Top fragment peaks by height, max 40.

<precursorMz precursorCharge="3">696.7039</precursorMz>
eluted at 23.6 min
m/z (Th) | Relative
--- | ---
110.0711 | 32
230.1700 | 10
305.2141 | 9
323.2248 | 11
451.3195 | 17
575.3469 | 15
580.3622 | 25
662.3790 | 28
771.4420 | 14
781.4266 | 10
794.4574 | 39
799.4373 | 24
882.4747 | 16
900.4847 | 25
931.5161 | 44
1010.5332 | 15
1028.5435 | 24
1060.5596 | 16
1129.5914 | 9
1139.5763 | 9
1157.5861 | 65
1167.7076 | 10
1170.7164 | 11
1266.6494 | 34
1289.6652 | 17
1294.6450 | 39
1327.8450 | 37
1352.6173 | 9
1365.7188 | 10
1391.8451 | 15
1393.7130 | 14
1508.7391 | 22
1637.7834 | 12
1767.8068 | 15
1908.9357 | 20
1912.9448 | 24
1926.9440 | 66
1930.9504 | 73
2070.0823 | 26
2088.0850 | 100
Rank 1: (tmtpro)-GAAASHTQEHVN(deam)EK(tmtpro) (highly likely, 95%)
Modified residues: a TMTpro tag on the N-terminus, deamidation on N12 and a TMTpro tag on K14
Molecular formula: C76[13C]14H144N22[15N]4O30
Calculated mass: 2087.0893 Da
Bonds covered: 10 of 13
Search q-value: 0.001
Protein's organism: Rattus norvegicus
Neutral mass: 2087.090 Da
Fragment ions: [(110.0711, "H immonium"), (305.2141, "tag ion"), (451.3195, "y1"), (575.3469, "b4"), (580.3622, "y2"), (662.3790, "b5"), (771.4420, "a6"), (781.4266, "b6-H2O"), (794.4574, "y4"), (799.4373, "b6"), (882.4747, "b7-H2O"), (900.4847, "b7"), (931.5161, "y5"), (1010.5332, "b8-H2O"), (1028.5435, "b8"), (1060.5596, "y6"), (1129.5914, "a9"), (1139.5763, "b9-H2O"), (1157.5861, "b9"), (1266.6494, "a10"), (1289.6652, "y8"), (1294.6450, "b10"), (1365.7188, "a11"), (1393.7130, "b11"), (1508.7391, "b12"), (1637.7834, "b13"), (2088.0850, "parent")]

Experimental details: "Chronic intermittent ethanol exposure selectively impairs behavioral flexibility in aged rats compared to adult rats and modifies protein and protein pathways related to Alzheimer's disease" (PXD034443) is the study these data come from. Sampled organism(s): Rattus norvegicus. Sample conditions: material: hippocampus; time: aged (70 weeks old at start); tmt mix: ethanol gavage and water gavage rats; fraction: 14. Protease used: trypsin. Instrument: Q Exactive HF.